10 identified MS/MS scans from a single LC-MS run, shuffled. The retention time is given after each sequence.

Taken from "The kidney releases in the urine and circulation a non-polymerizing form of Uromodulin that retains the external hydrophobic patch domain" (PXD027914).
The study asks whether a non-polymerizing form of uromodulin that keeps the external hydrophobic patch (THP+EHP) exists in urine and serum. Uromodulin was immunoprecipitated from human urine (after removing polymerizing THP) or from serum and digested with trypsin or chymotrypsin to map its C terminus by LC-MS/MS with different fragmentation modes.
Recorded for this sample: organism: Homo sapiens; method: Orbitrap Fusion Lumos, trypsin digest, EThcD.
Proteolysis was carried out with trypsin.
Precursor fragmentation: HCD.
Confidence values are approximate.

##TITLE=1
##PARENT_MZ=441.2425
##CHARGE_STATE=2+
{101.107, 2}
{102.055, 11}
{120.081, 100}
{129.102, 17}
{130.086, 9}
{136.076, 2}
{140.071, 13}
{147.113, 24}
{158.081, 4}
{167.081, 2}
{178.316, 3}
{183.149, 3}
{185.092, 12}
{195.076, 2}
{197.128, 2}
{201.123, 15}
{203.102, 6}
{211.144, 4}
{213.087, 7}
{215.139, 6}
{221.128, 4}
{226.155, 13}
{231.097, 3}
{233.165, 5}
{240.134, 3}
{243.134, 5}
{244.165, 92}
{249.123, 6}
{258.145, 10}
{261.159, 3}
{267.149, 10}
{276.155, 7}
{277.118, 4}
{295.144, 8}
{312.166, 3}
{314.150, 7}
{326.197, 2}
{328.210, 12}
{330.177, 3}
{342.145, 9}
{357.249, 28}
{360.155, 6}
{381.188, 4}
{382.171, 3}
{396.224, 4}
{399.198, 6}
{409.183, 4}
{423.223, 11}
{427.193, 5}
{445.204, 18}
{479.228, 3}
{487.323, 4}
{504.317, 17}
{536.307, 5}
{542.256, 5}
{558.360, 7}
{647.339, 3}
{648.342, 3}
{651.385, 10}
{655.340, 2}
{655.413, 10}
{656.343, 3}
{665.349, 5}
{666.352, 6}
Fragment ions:
y1 147.113
y2 244.165
y3 357.249
y4 504.317
y5 651.385
y5(2+) 326.197
b2 231.097
y1-H2O 129.102
y1-NH3 130.086
y2-H2O 226.155
b2-H2O 213.087
b3-H2O 360.155
a1 102.055
a2 203.102
int. LP-CO 183.149
int. LP 211.144
int. TF-CO 221.128
int. FL-CO 233.165
int. TF 249.123
int. FL 261.159
int. FF-CO 267.149
int. FF 295.144
Imm-K 101.107
Imm-F 120.081
Peptide matches: {"ETFFLPK": "99%"}
Likely co-fragmented peptide: KNSDPLEIFEK (3+), giving y2 276.155, b3 330.177, y3 423.223, b4 445.204, y4 536.307, b5 542.256, b6 655.340, y5 665.349
Retention time: 66.5 min

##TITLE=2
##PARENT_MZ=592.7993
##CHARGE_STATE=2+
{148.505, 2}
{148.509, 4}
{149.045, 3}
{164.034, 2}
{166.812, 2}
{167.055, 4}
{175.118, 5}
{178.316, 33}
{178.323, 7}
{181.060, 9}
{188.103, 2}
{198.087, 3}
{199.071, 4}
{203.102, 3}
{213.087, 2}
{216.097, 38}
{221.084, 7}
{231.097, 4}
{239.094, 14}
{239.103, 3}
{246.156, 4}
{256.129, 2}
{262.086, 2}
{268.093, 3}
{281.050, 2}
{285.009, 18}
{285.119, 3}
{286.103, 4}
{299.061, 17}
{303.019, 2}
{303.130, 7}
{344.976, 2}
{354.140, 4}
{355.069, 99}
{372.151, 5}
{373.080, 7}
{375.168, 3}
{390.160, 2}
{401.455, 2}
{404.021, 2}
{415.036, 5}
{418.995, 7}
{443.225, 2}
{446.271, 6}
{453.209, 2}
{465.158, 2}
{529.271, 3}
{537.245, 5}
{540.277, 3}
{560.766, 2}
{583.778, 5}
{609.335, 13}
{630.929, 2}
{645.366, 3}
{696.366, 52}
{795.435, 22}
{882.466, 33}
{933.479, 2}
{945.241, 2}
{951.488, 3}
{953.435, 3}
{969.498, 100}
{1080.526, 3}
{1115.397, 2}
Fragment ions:
y1 175.118
y2 246.156
y4 446.271
y5 609.335
y6 696.366
y7 795.435
y8 882.466
y9 969.498
b2 216.097
b3 303.130
b4 390.160
y9-H2O 951.488
y10-NH3 1080.526
y10-H2O(2+) 540.277
b2-H2O 198.087
b2-NH3 199.071
b3-H2O 285.119
b3-NH3 286.103
b4-H2O 372.151
a2 188.103
Peptide matches: {"SQSSVSYTVAR": "99%"}
Retention time: 22.8 min

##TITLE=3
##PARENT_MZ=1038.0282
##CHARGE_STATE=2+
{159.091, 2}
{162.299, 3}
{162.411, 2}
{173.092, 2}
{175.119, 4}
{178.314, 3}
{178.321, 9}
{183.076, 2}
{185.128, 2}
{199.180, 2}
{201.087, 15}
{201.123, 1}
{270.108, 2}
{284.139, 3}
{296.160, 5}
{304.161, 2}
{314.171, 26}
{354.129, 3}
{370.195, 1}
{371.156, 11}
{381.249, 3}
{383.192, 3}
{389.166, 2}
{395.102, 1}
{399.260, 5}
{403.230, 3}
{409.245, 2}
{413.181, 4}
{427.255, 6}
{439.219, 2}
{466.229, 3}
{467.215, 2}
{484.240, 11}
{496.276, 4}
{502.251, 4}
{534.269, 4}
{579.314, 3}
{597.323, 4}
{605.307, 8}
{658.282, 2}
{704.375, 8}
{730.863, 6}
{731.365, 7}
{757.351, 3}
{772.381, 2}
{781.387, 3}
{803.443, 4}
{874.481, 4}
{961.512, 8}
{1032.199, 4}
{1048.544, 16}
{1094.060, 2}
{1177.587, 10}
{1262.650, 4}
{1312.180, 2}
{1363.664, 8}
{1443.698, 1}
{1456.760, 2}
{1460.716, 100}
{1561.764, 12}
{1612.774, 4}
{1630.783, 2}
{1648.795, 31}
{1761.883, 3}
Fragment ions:
y1 175.119
y2 304.161
y3 403.230
y4 534.269
y5 605.307
y6 704.375
y7 803.443
y8 874.481
y9 961.512
y10 1048.544
y11 1177.587
y12 1363.664
y13 1460.716
y13(2+) 730.863
y14 1561.764
y14(2+) 781.387
y15 1648.795
y16 1761.883
b2 201.087
b3 314.171
b4 427.255
y13-NH3 1443.698
y14-H2O(2+) 772.381
y15-H2O 1630.783
b2-H2O 183.076
b3-H2O 296.160
b4-H2O 409.245
b5-H2O 496.276
b6-H2O 597.323
a2 173.092
a4 399.260
int. AL 185.128
int. IS 201.123
int. PW 284.139
int. PWE 413.181
int. PWESSA 658.282
Imm-W 159.091
y13(2+) iso1 731.365
Peptide matches: {"EALISTPWESSAVVAMVER": "99%"}
Retention time: 147.0 min

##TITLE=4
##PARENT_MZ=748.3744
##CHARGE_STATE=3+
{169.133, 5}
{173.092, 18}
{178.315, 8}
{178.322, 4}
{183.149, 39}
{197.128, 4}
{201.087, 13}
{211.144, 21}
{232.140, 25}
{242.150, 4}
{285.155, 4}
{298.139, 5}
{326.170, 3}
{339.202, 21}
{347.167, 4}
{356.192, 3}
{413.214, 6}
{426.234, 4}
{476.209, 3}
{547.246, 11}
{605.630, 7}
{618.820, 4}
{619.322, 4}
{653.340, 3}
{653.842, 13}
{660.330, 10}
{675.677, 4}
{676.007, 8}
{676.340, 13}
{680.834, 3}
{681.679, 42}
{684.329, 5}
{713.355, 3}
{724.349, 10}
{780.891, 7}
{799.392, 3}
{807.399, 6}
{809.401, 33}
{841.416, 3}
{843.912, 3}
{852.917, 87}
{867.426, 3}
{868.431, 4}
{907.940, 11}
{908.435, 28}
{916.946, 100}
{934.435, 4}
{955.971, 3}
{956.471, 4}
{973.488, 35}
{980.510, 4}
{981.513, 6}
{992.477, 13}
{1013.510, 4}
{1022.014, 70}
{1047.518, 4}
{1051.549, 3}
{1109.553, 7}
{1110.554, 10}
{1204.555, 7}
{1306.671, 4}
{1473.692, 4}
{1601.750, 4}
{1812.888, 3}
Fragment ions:
y2 232.140
y3 347.167
y4 476.209
y5 547.246
y6 660.330
y7 807.399
y9 992.477
y11 1204.555
y12(2+) 680.834
y13(2+) 724.349
y14(2+) 780.891
y15(2+) 809.401
y16(2+) 852.917
y17(2+) 916.946
y18(2+) 973.488
y19(2+) 1022.014
y19(3+) 681.679
b2 201.087
b3 298.139
y16-H2O(2+) 843.912
y17-H2O(2+) 907.940
y17-NH3(2+) 908.435
y19-NH3(2+) 1013.510
a2 173.092
int. PL-CO 183.149
int. PL 211.144
int. LQ 242.150
int. PLQ 339.202
int. PLQS 426.234
Peptide matches: {"AEPLQSGLSRPDNAFLAEDGR": "99%"}
Retention time: 78.7 min

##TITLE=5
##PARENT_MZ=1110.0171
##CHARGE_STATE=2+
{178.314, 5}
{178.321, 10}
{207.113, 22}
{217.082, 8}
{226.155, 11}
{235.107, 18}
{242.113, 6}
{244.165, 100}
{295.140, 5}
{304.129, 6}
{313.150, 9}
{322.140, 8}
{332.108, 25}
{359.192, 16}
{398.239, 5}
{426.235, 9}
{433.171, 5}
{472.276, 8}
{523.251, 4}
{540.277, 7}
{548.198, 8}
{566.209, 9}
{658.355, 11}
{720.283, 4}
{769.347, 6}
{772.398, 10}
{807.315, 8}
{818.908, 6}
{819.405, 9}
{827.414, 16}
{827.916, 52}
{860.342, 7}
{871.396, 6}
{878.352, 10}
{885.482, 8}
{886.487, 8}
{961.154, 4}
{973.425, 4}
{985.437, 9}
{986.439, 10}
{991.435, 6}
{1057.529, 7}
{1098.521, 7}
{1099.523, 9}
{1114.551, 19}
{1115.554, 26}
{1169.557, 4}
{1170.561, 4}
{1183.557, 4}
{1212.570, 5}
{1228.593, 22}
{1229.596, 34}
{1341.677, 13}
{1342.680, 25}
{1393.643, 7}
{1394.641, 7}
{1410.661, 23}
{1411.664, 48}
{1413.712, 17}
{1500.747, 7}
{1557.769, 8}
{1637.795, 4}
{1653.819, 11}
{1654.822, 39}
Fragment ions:
y2 244.165
y3 359.192
y4 472.276
y5 658.355
y6 772.398
y7 885.482
y9 1057.529
y10 1114.551
y11 1228.593
y12 1341.677
y16 1653.819
y16(2+) 827.414
b2 235.107
b3 322.140
b5 566.209
b7 720.283
b8 807.315
b9 878.352
b10 991.435
y2-H2O 226.155
y16-NH3(2+) 818.908
b3-H2O 304.129
b4-H2O 433.171
b5-H2O 548.198
b9-H2O 860.342
b10-H2O 973.425
a2 207.113
int. SE 217.082
int. PGS 242.113
int. PGSA 313.150
int. SED 332.108
int. PGSAL 426.235
int. PGSALN 540.277
y16-NH3(2+) iso1 819.405
y7 iso1 886.487
y10 iso1 1115.554
y11 iso1 1229.596
Peptide matches: {"SFSEDPGSALNGGDLNWIDPK": "99%"}
Retention time: 129.2 min

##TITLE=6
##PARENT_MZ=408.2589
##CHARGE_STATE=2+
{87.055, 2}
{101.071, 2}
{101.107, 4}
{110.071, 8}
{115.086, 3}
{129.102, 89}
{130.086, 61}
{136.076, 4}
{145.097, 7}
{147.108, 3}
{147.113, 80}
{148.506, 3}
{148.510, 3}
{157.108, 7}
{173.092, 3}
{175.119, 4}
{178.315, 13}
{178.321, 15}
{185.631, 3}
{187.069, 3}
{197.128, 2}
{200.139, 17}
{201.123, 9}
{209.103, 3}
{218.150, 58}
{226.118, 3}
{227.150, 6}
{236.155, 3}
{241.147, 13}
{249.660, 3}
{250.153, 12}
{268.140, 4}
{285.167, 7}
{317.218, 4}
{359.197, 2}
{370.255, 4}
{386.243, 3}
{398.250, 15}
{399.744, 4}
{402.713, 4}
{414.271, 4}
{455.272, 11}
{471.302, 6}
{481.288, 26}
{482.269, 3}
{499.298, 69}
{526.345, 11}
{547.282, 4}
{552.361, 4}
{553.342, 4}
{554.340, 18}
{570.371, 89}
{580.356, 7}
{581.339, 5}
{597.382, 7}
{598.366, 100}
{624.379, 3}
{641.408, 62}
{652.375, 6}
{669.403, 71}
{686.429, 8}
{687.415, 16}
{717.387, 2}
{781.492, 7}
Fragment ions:
y1 147.113
y2 218.150
y3 317.218
b2 285.167
b3 398.250
b4 499.298
b4(2+) 250.153
b5 598.366
b6 669.403
y1-H2O 129.102
y1-NH3 130.086
y2-H2O 200.139
y2-NH3 201.123
b2-NH3 268.140
b4-H2O 481.288
b4-NH3 482.269
b4-H2O(2+) 241.147
b5-H2O 580.356
b5-NH3 581.339
b6-NH3 652.375
a3 370.255
a4 471.302
a5 570.371
a6 641.408
prec-NH3(2+) 399.744
Imm-Q 101.071
Imm-K 101.107
Peptide matches: {"RQLTVAK": "99%"}
Retention time: 0.0 min

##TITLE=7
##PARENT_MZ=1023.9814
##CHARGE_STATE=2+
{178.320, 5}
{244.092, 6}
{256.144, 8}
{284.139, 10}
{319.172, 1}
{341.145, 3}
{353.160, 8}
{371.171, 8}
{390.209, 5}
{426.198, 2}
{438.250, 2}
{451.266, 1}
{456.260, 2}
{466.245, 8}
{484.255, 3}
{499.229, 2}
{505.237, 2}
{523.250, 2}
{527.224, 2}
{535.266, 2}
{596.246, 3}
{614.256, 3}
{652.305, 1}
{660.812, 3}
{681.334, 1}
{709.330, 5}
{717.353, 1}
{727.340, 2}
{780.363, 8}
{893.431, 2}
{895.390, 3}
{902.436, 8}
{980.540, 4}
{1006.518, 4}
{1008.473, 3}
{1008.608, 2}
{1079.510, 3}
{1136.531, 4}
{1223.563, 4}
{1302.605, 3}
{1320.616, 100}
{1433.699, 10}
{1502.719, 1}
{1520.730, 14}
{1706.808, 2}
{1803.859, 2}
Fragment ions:
y3 319.172
y4 390.209
y5 505.237
y6 652.305
y7 780.363
y8 895.390
y9 1008.473
y10 1079.510
y11 1136.531
y12 1223.563
y13 1320.616
y13(2+) 660.812
y14 1433.699
y14(2+) 717.353
y15 1520.730
y16 1706.808
y17 1803.859
y17(2+) 902.436
b2 244.092
b3 341.145
b4 527.224
b5 614.256
b6 727.340
y13-H2O 1302.605
y15-H2O 1502.719
b5-H2O 596.246
b6-H2O 709.330
a4 499.229
int. PW-CO 256.144
int. PW 284.139
int. PWS-H2O 353.160
int. PWS 371.171
int. PWSL 484.255
Peptide matches: {"DQPWSLPSGALDQFDASGR": "99%"}
Retention time: 137.5 min

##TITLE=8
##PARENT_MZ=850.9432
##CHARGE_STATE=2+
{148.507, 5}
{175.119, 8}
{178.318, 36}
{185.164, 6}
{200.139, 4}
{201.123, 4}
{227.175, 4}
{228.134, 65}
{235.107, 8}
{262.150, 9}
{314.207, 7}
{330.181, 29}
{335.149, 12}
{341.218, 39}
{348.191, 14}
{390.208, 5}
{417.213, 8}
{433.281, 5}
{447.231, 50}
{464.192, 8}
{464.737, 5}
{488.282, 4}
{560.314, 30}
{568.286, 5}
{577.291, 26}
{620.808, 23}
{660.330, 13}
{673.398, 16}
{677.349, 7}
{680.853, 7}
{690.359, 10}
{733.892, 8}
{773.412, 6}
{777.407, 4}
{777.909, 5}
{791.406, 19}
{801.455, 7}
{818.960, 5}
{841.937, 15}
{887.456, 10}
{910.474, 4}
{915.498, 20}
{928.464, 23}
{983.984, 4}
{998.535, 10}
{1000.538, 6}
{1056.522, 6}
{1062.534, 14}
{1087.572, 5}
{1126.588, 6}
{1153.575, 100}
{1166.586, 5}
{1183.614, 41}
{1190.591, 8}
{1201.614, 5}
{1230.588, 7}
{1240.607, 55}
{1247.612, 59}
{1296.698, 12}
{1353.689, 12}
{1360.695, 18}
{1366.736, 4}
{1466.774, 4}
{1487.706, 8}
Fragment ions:
y1 175.119
y2 335.149
y3 464.192
y5 690.359
y6 791.406
y7 928.464
y7(2+) 464.737
y8 1056.522
y9 1153.575
y9(2+) 577.291
y10 1240.607
y10(2+) 620.808
y11 1353.689
y11(2+) 677.349
y12 1466.774
y12(2+) 733.892
y13(2+) 777.407
b2 235.107
b3 348.191
b7 773.412
b8 910.474
b12 1366.736
y9-H2O(2+) 568.286
b3-H2O 330.181
b8-NH3(2+) 447.231
prec-H2O(2+) 841.937
int. SL 201.123
int. LL 227.175
int. SLL 314.207
y13(2+) iso1 777.909
Peptide matches: {"FSLLSPQHTLIEC[Carbamidomethyl]R": "99%"}
Likely co-fragmented peptide: LNILGQM[Oxidation]NQIIGQSR (2+), giving b2 228.134, y2 262.150, b3 341.218, y3 390.208, y5 560.314, y6 673.398, y7 801.455, y8 915.498, y9 1062.534, y10 1190.591, y11 1247.612, y12 1360.695
Retention time: 84.5 min

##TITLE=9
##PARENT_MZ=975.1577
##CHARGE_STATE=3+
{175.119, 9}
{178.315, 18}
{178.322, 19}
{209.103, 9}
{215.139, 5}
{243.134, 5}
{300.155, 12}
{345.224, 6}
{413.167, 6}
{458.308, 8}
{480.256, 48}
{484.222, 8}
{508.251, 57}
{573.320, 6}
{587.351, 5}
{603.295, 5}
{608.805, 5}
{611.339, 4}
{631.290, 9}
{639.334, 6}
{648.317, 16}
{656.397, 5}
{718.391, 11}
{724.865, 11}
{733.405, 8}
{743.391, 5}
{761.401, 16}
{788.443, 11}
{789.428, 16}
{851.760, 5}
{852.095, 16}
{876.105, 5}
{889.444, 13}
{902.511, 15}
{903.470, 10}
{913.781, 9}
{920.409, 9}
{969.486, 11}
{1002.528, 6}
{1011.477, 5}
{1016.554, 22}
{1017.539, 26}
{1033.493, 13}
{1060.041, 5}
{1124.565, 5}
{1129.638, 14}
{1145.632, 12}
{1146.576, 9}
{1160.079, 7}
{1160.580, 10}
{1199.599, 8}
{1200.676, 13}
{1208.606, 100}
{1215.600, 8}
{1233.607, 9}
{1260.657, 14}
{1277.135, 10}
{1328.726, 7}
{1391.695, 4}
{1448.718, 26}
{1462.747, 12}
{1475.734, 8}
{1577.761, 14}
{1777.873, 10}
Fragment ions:
y1 175.119
y3 345.224
y4 458.308
y5 587.351
y6 718.391
y7 789.428
y8 902.511
y9 1017.539
y10 1145.632
y10(2+) 573.320
y11 1260.657
y12 1391.695
y13 1448.718
y13(2+) 724.865
y14 1577.761
y16 1777.873
y16(2+) 889.444
y18(2+) 1002.528
y19(2+) 1060.041
y20(2+) 1124.565
y21(2+) 1160.079
y22(2+) 1208.606
y23(2+) 1277.135
y25(3+) 913.781
b3 300.155
b5 508.251
b9 920.409
b10 1033.493
b11 1146.576
b12 1233.607
b14 1475.734
b19(2+) 1011.477
y22-H2O(2+) 1199.599
b12-H2O 1215.600
a5 480.256
prec-NH3(3+) 969.486
int. AH 209.103
int. LE-CO 215.139
int. LE 243.134
int. PAED 413.167
int. PAEDLL 639.334
y21(2+) iso1 1160.580
Peptide matches: {"LADAHPAEDLLSLEGMDKDLAMELAVR": "99%"}
Retention time: 148.4 min

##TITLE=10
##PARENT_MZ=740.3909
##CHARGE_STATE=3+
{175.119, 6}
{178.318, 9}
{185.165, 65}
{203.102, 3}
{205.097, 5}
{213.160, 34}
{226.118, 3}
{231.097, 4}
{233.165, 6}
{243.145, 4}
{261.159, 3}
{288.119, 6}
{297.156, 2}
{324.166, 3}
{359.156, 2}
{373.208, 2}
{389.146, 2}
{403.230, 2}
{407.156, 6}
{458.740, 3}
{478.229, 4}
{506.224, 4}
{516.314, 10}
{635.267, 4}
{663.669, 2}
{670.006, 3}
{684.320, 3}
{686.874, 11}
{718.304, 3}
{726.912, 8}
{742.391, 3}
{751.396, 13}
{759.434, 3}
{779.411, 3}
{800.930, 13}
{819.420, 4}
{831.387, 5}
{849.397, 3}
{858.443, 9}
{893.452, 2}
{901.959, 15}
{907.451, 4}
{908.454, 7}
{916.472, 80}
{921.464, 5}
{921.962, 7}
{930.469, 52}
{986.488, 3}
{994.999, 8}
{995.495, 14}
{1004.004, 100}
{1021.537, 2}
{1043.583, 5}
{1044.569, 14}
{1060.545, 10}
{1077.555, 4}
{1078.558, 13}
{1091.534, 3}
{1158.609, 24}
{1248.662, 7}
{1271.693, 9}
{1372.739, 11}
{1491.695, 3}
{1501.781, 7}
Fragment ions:
y1 175.119
y3 403.230
y4 516.314
y7 819.420
y8 916.472
y8(2+) 458.740
y9 1044.569
y10 1158.609
y11 1271.693
y12 1372.739
y12(2+) 686.874
y13 1501.781
y13(2+) 751.396
y14(2+) 800.930
y15(2+) 858.443
y16(2+) 901.959
y17(2+) 930.469
y18(2+) 1004.004
y19(2+) 1060.545
b2 213.160
y13-H2O(2+) 742.391
y16-NH3(2+) 893.452
y17-H2O(2+) 921.464
y17-NH3(2+) 921.962
y18-H2O(2+) 994.999
y18-NH3(2+) 995.495
a2 185.165
int. ET-CO 203.102
int. FG 205.097
int. ET 231.097
int. LF-CO 233.165
int. NK 243.145
int. LF 261.159
int. GSDV 359.156
int. FGSD 407.156
Peptide matches: {"VLFGSDVETLNKPSTDIVER": "99%"}
Retention time: 91.6 min